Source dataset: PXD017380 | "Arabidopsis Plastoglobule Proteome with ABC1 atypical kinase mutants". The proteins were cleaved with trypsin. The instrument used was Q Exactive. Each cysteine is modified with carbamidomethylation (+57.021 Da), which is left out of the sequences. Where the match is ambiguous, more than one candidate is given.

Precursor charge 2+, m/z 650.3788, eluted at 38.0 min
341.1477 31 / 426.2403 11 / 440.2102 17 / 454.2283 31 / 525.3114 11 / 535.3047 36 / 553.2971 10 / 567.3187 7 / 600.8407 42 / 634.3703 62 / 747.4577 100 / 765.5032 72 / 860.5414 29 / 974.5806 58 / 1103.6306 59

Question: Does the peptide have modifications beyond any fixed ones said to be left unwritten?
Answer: Negative.

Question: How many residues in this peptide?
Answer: The peptide has 12 residues.

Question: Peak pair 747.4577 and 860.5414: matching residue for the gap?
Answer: With a residue mass of 113.0841, leucine or isoleucine (L/I) matches the gap of 113.0837.

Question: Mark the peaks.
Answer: 535.3047 is y5 | 634.3703 is y6 +V | 747.4577 is y7 +I | 860.5414 is y8 +I | 974.5806 is y9 +N | 1103.6306 is y10 +E | 600.8407 is y11 2+ +P | 440.2102 is b4 | 553.2971 is b5 +I | 341.1477 is internal PEN | 454.2283 is internal PENI | 567.3187 is internal PENII

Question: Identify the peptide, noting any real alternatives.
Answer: VPENIIVGFVGR
Chance of being right: 0.99
Other candidates: n/a

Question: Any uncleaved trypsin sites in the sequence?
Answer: Missed cleavages: none.